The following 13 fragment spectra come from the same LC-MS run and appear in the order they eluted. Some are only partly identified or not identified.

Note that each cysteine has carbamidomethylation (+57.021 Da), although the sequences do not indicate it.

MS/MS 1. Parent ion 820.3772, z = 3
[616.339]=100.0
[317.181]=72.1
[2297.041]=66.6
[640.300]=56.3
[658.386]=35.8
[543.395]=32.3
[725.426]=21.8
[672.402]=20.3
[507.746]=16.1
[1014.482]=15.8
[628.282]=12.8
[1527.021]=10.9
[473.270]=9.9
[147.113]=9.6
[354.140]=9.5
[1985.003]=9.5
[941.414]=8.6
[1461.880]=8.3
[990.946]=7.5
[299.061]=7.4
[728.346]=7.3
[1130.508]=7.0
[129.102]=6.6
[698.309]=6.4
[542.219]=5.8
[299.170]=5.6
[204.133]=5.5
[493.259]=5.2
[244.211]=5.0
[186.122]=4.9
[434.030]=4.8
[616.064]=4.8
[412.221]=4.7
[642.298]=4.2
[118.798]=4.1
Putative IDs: unidentified

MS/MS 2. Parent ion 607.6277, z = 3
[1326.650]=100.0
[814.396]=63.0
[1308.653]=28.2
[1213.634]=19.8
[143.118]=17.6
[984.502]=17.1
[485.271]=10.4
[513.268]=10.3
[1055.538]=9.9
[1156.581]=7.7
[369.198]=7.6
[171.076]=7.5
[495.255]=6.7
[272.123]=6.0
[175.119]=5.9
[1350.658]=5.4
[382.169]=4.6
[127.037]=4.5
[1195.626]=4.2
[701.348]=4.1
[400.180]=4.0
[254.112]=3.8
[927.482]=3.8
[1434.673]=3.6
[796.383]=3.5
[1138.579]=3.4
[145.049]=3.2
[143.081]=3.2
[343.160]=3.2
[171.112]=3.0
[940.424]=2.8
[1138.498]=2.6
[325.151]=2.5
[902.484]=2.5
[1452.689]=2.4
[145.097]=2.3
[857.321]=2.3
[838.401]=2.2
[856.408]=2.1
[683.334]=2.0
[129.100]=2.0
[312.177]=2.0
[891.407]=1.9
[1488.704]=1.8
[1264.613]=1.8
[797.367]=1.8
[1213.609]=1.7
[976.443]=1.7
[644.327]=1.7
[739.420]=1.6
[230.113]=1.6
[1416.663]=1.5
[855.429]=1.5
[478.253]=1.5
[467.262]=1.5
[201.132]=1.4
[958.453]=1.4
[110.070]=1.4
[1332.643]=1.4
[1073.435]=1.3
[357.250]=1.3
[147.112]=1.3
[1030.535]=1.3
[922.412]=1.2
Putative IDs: not identified

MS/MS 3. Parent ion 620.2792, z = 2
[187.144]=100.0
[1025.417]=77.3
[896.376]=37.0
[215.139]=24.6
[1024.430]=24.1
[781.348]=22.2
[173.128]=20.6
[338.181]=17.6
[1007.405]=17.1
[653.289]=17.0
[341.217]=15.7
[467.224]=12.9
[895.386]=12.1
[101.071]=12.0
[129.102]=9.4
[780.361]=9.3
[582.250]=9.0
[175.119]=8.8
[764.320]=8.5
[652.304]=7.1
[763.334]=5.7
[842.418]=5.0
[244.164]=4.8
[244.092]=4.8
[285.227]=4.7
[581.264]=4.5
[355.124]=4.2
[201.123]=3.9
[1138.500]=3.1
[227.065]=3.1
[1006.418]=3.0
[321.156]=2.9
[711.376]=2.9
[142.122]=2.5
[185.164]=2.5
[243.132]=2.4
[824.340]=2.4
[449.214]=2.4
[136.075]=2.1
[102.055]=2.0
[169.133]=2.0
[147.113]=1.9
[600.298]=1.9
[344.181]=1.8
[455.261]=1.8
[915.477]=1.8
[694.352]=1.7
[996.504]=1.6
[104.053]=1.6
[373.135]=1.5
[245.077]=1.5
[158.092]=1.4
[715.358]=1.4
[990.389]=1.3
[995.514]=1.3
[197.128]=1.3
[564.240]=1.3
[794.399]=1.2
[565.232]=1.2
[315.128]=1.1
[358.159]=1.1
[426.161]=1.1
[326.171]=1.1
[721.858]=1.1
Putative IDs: no confident match
Part of the spectrum fits: TVTIKEDQVMQQNPPK [z=3] - y1 147.113, b2 201.123, y2 244.164, y3 341.217, y4 455.261, y6 711.376, y7 842.418, b8 915.477

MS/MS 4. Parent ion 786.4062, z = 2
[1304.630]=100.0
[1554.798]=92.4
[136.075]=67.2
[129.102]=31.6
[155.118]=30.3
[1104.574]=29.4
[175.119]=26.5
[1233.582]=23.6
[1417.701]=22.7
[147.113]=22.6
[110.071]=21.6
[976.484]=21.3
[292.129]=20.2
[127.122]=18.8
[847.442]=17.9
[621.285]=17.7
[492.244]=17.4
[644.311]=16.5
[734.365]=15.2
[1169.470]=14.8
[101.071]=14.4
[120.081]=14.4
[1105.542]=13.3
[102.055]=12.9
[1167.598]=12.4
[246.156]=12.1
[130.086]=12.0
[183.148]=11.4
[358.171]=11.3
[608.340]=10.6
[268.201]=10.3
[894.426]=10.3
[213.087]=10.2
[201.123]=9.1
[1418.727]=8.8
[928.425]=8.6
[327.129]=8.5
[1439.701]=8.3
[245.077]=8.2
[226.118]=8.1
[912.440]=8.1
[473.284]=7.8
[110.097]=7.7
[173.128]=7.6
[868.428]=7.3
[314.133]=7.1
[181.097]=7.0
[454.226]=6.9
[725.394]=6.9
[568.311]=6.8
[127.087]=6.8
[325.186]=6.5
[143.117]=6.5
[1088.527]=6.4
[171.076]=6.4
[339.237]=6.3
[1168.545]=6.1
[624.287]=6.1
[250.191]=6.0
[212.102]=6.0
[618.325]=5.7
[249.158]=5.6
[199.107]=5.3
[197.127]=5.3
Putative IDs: no reliable match

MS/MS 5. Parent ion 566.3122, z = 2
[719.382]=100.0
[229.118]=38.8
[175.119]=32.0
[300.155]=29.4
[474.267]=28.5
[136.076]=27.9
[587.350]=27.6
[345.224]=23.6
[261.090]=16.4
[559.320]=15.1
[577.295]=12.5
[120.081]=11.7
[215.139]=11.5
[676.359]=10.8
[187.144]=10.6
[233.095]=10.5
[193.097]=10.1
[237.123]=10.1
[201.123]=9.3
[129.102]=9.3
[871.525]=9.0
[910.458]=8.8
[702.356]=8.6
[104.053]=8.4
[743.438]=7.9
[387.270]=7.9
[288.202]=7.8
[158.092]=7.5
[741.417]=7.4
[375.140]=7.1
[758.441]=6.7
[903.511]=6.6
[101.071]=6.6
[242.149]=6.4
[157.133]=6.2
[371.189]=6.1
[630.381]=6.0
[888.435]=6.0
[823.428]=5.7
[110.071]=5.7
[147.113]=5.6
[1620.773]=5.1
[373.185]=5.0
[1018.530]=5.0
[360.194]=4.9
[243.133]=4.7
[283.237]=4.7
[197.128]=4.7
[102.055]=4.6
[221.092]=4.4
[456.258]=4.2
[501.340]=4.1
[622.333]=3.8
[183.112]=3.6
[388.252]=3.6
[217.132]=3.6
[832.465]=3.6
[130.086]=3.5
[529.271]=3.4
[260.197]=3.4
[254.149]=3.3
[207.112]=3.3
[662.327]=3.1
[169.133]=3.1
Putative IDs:
1. LDAIPFQTAR [good, 95%]
Elemental formula: C51H82N14O15; Calculated mass: 1130.6084 Da; Error: +1.3 ppm; Matched intensity: 40%; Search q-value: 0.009; Protein match: Nebulin-related-anchoring protein (Nrap, Q80XB4); Order not shown by the fragments: F6-A9
What each peak is:
[719.382]=100.0 = y6
[229.118]=38.8 = b2
[175.119]=32.0 = y1
[300.155]=29.4 = b3
[474.267]=28.5 = ?
[136.076]=27.9 = ?
[587.350]=27.6 = ?
[345.224]=23.6 = ?
[261.090]=16.4 = ?
[559.320]=15.1 = ?
[577.295]=12.5 = ?
[120.081]=11.7 = imm. F
[215.139]=11.5 = ?
[676.359]=10.8 = ?
[187.144]=10.6 = ?
[233.095]=10.5 = ?
[193.097]=10.1 = ?
[237.123]=10.1 = ?
[201.123]=9.3 = a2
[129.102]=9.3 = ?
[871.525]=9.0 = ?
[910.458]=8.8 = ?
[702.356]=8.6 = y6-NH3
[104.053]=8.4 = ?
[743.438]=7.9 = ?
[387.270]=7.9 = ?
[288.202]=7.8 = ?
[158.092]=7.5 = y1-NH3
[741.417]=7.4 = ?
[375.140]=7.1 = ?
[758.441]=6.7 = ?
[903.511]=6.6 = y8
[101.071]=6.6 = imm. Q
[242.149]=6.4 = ?
[157.133]=6.2 = ?
[371.189]=6.1 = ?
[630.381]=6.0 = ?
[888.435]=6.0 = ?
[823.428]=5.7 = ?
[110.071]=5.7 = ?
[147.113]=5.6 = ?
[1620.773]=5.1 = ?
[373.185]=5.0 = internal-PFQ
[1018.530]=5.0 = y9
[360.194]=4.9 = y6++
[243.133]=4.7 = ?
[283.237]=4.7 = ?
[197.128]=4.7 = ?
[102.055]=4.6 = ?
[221.092]=4.4 = ?
[456.258]=4.2 = ?
[501.340]=4.1 = ?
[622.333]=3.8 = y5
[183.112]=3.6 = ?
[388.252]=3.6 = ?
[217.132]=3.6 = ?
[832.465]=3.6 = y7
[130.086]=3.5 = ?
[529.271]=3.4 = ?
[260.197]=3.4 = ?
[254.149]=3.3 = ?
[207.112]=3.3 = ?
[662.327]=3.1 = ?
[169.133]=3.1 = ?
Likely co-fragmented peptide: MELQEIQLK [z=2] - y1 147.113, y2 260.197, b2 261.090, y3 388.252, y4 501.340, y5 630.381, y6 758.441, y7 871.525

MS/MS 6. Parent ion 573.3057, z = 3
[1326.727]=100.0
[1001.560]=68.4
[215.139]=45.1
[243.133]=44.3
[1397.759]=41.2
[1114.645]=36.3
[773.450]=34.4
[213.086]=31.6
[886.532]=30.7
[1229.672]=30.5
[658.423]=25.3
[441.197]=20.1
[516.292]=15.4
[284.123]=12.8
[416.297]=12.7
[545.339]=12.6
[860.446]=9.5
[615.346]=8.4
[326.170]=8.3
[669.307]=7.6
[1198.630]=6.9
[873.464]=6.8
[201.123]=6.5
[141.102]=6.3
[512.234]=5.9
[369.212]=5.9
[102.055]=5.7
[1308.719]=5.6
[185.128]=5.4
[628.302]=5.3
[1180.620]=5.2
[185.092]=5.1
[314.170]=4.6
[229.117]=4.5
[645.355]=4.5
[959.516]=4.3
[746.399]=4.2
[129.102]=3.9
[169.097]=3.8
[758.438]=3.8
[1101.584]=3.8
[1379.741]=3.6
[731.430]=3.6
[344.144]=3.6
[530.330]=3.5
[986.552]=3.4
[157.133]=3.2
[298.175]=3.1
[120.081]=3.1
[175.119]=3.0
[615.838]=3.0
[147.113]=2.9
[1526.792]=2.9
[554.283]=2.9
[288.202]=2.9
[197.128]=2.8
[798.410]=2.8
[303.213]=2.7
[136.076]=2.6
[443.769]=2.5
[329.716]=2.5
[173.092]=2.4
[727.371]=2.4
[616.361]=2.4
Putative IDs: no peptide assigned

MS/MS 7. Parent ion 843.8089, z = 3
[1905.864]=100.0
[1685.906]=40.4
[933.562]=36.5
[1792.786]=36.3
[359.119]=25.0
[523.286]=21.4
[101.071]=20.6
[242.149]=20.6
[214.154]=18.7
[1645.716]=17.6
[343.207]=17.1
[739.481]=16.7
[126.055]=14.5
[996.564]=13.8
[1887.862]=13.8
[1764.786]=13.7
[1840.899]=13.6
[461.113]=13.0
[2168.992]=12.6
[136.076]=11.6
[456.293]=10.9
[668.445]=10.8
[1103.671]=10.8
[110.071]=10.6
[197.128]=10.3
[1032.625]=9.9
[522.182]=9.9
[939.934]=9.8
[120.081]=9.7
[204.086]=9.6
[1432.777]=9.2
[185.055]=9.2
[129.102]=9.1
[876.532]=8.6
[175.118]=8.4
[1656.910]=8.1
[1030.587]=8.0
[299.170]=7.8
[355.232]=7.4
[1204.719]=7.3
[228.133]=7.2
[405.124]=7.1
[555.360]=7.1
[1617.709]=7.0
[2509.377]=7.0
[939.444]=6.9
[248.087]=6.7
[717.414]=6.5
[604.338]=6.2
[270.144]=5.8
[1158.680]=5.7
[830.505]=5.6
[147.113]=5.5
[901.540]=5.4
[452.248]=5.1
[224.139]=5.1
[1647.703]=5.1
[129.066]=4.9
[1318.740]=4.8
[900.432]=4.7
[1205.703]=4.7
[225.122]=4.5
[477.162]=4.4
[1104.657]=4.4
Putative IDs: unidentified

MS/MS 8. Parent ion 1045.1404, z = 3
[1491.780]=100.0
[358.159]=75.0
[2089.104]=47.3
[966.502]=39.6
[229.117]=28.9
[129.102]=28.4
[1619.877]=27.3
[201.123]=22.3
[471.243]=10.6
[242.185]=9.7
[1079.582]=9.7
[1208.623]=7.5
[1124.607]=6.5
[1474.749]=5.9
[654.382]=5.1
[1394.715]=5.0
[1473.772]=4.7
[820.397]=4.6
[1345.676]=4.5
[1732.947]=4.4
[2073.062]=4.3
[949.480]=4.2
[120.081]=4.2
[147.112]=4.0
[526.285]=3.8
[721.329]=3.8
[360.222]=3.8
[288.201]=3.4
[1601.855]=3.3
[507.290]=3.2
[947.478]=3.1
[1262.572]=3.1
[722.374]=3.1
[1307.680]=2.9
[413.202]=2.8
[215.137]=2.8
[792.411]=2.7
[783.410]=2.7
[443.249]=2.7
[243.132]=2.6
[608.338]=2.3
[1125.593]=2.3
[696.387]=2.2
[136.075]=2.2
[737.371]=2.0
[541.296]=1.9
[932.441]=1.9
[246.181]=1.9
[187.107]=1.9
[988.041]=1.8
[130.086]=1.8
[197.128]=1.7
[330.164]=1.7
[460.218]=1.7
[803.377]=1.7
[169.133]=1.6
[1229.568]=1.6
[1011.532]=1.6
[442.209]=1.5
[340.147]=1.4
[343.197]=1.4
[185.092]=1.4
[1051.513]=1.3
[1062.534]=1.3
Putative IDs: none found
Part of the spectrum fits: DIEIKPSVELPFNTFNVK [z=2] - y1 147.112, b2 229.117, y2 246.181, b3 358.159, y3 360.222, b4 471.243, y4 507.290, y5 608.338, y8 966.502, b9 1011.532, y9 1079.582, y10 1208.623, y13 1491.780, y14 1619.877

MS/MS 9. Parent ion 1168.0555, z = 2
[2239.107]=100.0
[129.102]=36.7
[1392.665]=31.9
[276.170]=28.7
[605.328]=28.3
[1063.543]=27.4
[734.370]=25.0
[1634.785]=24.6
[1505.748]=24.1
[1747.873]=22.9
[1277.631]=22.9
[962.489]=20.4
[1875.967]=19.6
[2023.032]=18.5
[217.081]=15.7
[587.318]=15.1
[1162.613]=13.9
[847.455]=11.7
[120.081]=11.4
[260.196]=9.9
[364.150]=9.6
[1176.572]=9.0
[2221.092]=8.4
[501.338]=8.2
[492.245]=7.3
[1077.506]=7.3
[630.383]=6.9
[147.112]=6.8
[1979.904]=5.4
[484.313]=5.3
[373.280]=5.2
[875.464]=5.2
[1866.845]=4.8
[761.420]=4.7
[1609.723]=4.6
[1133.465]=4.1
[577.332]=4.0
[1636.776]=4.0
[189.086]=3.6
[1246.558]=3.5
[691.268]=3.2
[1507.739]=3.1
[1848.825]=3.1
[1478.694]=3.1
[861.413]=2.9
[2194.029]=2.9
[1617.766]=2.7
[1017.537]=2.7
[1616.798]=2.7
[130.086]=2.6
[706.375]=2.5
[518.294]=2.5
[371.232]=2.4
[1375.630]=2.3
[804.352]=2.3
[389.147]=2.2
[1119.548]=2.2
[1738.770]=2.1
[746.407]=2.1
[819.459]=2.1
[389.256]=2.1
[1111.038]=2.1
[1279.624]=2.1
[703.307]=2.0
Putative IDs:
1. QLLM[+15.9949]ELGQNNDSEIEENKSK [good, 85%]
Elemental formula: C95H159N27O39S; Calculated mass: 2334.1009 Da; Error: -1.9 ppm; Matched intensity: 18%; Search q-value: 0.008; Protein match: Inositol hexakisphosphate and diphosphoinositol-pentakisphosphate kinase 2 (Ppip5k2, Q6ZQB6); Order not shown by the fragments: Q1-E13, E16-S19
What each peak is:
[2239.107]=100.0 = ?
[129.102]=36.7 = y1-H2O
[1392.665]=31.9 = ?
[276.170]=28.7 = ?
[605.328]=28.3 = y5
[1063.543]=27.4 = ?
[734.370]=25.0 = y6
[1634.785]=24.6 = ?
[1505.748]=24.1 = ?
[1747.873]=22.9 = ?
[1277.631]=22.9 = ?
[962.489]=20.4 = ?
[1875.967]=19.6 = ?
[2023.032]=18.5 = ?
[217.081]=15.7 = ?
[587.318]=15.1 = y5-H2O
[1162.613]=13.9 = ?
[847.455]=11.7 = y7
[120.081]=11.4 = ?
[260.196]=9.9 = ?
[364.150]=9.6 = ?
[1176.572]=9.0 = ?
[2221.092]=8.4 = ?
[501.338]=8.2 = ?
[492.245]=7.3 = ?
[1077.506]=7.3 = ?
[630.383]=6.9 = ?
[147.112]=6.8 = y1
[1979.904]=5.4 = ?
[484.313]=5.3 = ?
[373.280]=5.2 = ?
[875.464]=5.2 = ?
[1866.845]=4.8 = ?
[761.420]=4.7 = ?
[1609.723]=4.6 = ?
[1133.465]=4.1 = ?
[577.332]=4.0 = ?
[1636.776]=4.0 = ?
[189.086]=3.6 = ?
[1246.558]=3.5 = ?
[691.268]=3.2 = ?
[1507.739]=3.1 = ?
[1848.825]=3.1 = ?
[1478.694]=3.1 = ?
[861.413]=2.9 = ?
[2194.029]=2.9 = ?
[1617.766]=2.7 = ?
[1017.537]=2.7 = ?
[1616.798]=2.7 = ?
[130.086]=2.6 = y1-NH3
[706.375]=2.5 = ?
[518.294]=2.5 = ?
[371.232]=2.4 = ?
[1375.630]=2.3 = ?
[804.352]=2.3 = ?
[389.147]=2.2 = ?
[1119.548]=2.2 = ?
[1738.770]=2.1 = ?
[746.407]=2.1 = ?
[819.459]=2.1 = ?
[389.256]=2.1 = ?
[1111.038]=2.1 = ?
[1279.624]=2.1 = ?
[703.307]=2.0 = ?

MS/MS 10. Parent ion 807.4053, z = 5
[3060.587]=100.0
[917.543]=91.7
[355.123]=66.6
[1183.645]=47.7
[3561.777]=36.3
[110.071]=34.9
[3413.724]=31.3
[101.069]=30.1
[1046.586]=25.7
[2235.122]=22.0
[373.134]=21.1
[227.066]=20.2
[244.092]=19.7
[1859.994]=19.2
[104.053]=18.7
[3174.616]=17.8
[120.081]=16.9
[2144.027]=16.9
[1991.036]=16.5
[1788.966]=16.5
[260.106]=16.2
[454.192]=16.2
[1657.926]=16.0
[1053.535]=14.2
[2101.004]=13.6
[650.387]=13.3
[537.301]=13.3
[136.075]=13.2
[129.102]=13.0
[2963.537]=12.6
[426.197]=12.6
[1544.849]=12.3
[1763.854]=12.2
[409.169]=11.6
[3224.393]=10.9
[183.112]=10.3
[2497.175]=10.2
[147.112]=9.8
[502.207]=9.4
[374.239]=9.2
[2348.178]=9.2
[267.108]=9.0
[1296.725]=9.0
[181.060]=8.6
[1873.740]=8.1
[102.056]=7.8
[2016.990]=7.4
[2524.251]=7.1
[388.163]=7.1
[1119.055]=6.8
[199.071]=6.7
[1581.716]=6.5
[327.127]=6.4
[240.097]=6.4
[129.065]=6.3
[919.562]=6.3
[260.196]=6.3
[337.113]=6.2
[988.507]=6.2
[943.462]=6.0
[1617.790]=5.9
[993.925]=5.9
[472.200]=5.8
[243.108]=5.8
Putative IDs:
1. EDQVMQQNPPKFDKIEDMAMLTFLHEPAVLYNLK [firm, 99%]
Elemental formula: C181H282N44O54S3; Calculated mass: 4031.9835 Da; Error: +1.6 ppm; Matched intensity: 82%; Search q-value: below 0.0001; Order not shown by the fragments: E1-Q3, M5-Q7, P10-K14, T22-F23, P27-V29
What each peak is:
[3060.587]=100.0 = y26
[917.543]=91.7 = y8
[355.123]=66.6 = b3-H2O
[1183.645]=47.7 = y10
[3561.777]=36.3 = y30
[110.071]=34.9 = imm. H
[3413.724]=31.3 = y29-NH3
[101.069]=30.1 = imm. Q
[1046.586]=25.7 = y9
[2235.122]=22.0 = y19
[373.134]=21.1 = b3
[227.066]=20.2 = b2-H2O
[244.092]=19.7 = internal-DQ
[1859.994]=19.2 = y16
[104.053]=18.7 = imm. M
[3174.616]=17.8 = y27
[120.081]=16.9 = imm. F
[2144.027]=16.9 = ?
[1991.036]=16.5 = y17
[1788.966]=16.5 = y15
[260.106]=16.2 = internal-MQ
[454.192]=16.2 = b4-H2O
[1657.926]=16.0 = y14
[1053.535]=14.2 = y18++
[2101.004]=13.6 = ?
[650.387]=13.3 = y5
[537.301]=13.3 = y4
[136.075]=13.2 = imm. Y
[129.102]=13.0 = y1-H2O
[2963.537]=12.6 = y25
[426.197]=12.6 = ?
[1544.849]=12.3 = y13
[1763.854]=12.2 = ?
[409.169]=11.6 = ?
[3224.393]=10.9 = ?
[183.112]=10.3 = ?
[2497.175]=10.2 = ?
[147.112]=9.8 = y1
[502.207]=9.4 = internal-MQQN
[374.239]=9.2 = y3
[2348.178]=9.2 = y20
[267.108]=9.0 = internal-HE
[1296.725]=9.0 = y11
[181.060]=8.6 = ?
[1873.740]=8.1 = ?
[102.056]=7.8 = a1
[2016.990]=7.4 = p++
[2524.251]=7.1 = ?
[388.163]=7.1 = internal-MQQ
[1119.055]=6.8 = ?
[199.071]=6.7 = ?
[1581.716]=6.5 = ?
[327.127]=6.4 = ?
[240.097]=6.4 = ?
[129.065]=6.3 = ?
[919.562]=6.3 = ?
[260.196]=6.3 = y2
[337.113]=6.2 = ?
[988.507]=6.2 = y25+++
[943.462]=6.0 = ?
[1617.790]=5.9 = ?
[993.925]=5.9 = ?
[472.200]=5.8 = b4
[243.108]=5.8 = internal-QN

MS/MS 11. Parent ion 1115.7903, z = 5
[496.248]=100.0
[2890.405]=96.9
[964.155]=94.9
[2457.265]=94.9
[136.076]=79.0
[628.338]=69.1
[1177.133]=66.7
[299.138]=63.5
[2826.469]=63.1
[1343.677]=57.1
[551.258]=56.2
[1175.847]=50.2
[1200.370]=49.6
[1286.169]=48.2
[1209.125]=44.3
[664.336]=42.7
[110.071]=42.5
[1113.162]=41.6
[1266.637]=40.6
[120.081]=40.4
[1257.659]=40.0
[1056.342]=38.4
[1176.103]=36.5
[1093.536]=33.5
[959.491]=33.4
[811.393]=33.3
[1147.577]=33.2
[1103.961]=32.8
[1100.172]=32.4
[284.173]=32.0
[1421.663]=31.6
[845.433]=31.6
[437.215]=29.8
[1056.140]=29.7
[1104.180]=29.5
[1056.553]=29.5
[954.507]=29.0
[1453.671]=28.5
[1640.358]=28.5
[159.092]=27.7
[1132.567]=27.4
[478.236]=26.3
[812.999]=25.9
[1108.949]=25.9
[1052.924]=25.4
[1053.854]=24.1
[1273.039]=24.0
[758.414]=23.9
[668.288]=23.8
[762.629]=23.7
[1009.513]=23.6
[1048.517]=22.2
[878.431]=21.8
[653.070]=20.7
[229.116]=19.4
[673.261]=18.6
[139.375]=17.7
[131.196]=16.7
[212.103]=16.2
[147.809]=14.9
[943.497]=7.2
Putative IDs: unassigned

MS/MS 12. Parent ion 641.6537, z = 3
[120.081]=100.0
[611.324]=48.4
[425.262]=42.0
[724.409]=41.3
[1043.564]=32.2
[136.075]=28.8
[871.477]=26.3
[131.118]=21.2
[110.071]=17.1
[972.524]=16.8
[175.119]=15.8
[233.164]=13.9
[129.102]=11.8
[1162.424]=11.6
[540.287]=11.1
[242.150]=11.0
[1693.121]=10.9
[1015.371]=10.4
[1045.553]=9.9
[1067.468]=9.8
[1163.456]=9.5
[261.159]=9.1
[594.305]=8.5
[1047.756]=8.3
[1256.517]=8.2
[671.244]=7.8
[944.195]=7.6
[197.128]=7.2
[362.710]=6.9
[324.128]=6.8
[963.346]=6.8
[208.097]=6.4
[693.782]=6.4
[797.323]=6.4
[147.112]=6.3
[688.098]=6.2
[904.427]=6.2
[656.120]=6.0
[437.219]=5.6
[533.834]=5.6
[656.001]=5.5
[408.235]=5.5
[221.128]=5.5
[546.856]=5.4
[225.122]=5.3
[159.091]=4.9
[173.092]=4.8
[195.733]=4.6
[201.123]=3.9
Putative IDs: unknown

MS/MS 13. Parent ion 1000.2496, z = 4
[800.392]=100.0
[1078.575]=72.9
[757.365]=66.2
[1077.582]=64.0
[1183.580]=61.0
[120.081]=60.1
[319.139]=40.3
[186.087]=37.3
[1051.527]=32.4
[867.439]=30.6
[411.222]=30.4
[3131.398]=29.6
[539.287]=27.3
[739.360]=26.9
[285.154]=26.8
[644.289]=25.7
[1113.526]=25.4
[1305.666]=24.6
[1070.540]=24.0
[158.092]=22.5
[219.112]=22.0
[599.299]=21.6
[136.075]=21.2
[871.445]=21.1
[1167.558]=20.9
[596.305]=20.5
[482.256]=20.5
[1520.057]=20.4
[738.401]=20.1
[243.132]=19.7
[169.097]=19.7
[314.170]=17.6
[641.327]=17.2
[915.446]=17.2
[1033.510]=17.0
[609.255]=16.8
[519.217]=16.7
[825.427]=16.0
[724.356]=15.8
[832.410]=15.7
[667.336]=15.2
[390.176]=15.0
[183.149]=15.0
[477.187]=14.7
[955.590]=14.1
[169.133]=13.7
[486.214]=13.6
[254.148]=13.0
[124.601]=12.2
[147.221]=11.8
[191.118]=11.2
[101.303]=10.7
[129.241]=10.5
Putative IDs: unidentified

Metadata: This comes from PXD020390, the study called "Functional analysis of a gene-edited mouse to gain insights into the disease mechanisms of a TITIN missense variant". The sample derives from Mus musculus. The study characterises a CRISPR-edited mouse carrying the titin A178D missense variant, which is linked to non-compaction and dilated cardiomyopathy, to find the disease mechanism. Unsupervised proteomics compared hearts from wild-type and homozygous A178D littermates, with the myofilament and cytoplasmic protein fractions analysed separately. The digest was prepared with trypsin. Measurements were performed with Q Exactive as the instrument.